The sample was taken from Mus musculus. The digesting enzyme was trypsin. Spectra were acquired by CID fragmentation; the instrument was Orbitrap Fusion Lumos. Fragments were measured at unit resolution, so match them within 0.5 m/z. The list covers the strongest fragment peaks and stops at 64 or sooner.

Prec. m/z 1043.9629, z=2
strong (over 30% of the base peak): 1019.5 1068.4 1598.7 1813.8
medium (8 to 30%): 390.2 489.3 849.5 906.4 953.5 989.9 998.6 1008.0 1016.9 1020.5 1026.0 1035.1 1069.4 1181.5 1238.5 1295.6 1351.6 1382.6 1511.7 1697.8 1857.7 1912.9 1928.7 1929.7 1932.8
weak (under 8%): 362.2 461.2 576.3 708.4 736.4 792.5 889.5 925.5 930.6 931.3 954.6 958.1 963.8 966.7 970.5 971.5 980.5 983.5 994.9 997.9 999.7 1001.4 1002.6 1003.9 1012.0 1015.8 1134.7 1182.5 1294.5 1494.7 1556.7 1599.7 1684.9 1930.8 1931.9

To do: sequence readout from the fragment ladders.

In neutral form, the 2+ precursor at m/z 1043.9629 has a mass of 2085.911 Da.

The y series is read from the C-terminus and starts from water plus a proton (19.018):
y? 792.5: +773.5 = a stretch that the mass alone does not identify
y? 906.4: +113.9 = possibly N, or G + G
y? 1019.5: +113.1 = L/I
y? 1134.7: +115.2 = D
y? 1294.5: +159.8 = C(+57.02)
y? 1351.6: +57.1 = G
y? 1511.7: +160.1 = C(+57.02)
y? 1598.7: +87.0 = S
y? 1697.8: +99.1 = V
Remainder from the last y ion to MH+: 389.1 = C(+57.02) with the terminal +229.16

Starting from a proton (1.007), the b series reads from the N-terminus:
b1 390.2: +389.2 = C(+57.02) with the terminal +229.16
b2 489.3: +99.1 = V
b3 576.3: +87.0 = S
b4 736.4: +160.1 = C(+57.02)
b6 953.5: +217.1 = a gap that fits C(+57.02) + G (order open)
b7 1068.4: +114.9 = D
b8 1181.5: +113.1 = L/I
b9 1238.5: +57.0 = G
b10 1295.6: +57.1 = G
b11 1382.6: +87.0 = S
b13 1556.7: +174.1 = possibly S + S
b? 1684.9: +128.2 = a gap that fits Q, or A + G (order open)
b? 1813.8: +128.9 = E
b? 1912.9: +99.1 = V
MH+ less water exceeds the last b ion by 156.0, corresponding to R

Together the steps give (tmt)-C(cam)VSC(cam)GC(cam)DLGGS{174.1}{128.2}EVR, with each open stretch written as its mass. Any L could be I.

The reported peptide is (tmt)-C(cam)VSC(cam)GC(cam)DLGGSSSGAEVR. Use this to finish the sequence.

174.1 = SS (calculated 174.064)
128.2 = GA (calculated 128.059)
Calculated mass 2085.908 Da; observed 2085.911 Da.

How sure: 99%
Matched peaks:
  362.2 a1
  390.2 b1
  461.2 a2
  489.3 b2
  576.3 b3
  708.4 a4
  736.4 b4
  792.5 y8
  849.5 y9 or y17^2+
  889.5 y10-17
  906.4 y10
  925.5 a6
  953.5 b6
  954.6 b6 isotope
  1019.5 y11
  1020.5 y11 isotope
  1035.1 prec-18^2+
  1068.4 b7
  1069.4 b7 isotope
  1134.7 y12
  1181.5 b8
  1182.5 b8 isotope
  1238.5 b9
  1294.5 y13
  1295.6 b10
  1351.6 y14
  1382.6 b11
  1494.7 y15-17
  1511.7 y15
  1556.7 b13
  1598.7 y16
  1599.7 y16 isotope
  1684.9 b15
  1697.8 y17
  1813.8 b16
  1912.9 b17